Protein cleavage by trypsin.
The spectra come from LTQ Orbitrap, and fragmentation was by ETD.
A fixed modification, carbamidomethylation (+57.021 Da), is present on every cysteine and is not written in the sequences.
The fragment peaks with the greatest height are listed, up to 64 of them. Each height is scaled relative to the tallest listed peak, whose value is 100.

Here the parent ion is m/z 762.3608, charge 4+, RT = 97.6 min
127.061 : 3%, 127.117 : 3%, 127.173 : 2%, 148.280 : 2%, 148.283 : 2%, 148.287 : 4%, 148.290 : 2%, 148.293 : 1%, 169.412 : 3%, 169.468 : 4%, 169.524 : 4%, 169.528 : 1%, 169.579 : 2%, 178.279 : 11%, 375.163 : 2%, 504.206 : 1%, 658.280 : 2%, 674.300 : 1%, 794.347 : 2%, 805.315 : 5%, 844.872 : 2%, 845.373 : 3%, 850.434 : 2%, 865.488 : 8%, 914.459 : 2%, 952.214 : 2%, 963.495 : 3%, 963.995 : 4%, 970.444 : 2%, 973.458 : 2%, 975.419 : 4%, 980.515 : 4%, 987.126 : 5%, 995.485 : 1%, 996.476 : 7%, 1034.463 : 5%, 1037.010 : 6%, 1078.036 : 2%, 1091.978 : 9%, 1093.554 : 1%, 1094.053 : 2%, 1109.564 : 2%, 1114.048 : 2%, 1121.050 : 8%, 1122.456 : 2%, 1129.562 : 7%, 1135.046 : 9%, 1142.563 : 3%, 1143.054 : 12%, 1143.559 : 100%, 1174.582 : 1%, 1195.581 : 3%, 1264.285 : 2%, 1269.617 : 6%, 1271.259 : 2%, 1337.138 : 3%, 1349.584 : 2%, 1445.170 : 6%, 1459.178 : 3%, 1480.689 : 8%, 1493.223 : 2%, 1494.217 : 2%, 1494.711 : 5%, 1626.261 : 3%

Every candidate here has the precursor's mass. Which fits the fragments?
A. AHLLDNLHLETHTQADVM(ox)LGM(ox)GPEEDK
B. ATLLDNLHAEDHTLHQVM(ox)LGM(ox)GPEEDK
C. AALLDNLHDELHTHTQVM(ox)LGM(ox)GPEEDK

C; AALLDNLHDELHTHTQVM(ox)LGM(ox)GPEEDK.

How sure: 99%
Assigned peaks: 375.16 -> z3, 504.21 -> z4, 658.28 -> z6, 674.30 -> y6, 794.35 -> z14^2, 805.32 -> z7, 844.87 -> z15^2, 845.37 -> z15^2 isotope, 865.49 -> c8, 963.50 -> c17^2, 964.00 -> c17^2 isotope, 975.42 -> z9, 980.52 -> c9, 987.13 -> z26^3, 1034.46 -> z18^2, 1037.01 -> c18^2, 1091.98 -> z19^2, 1093.55 -> c19^2, 1094.05 -> c19^2 isotope, 1109.56 -> c10, 1122.46 -> z10, 1195.58 -> c21^2, 1337.14 -> c24^2, 1349.58 -> z12, 1459.18 -> c26^2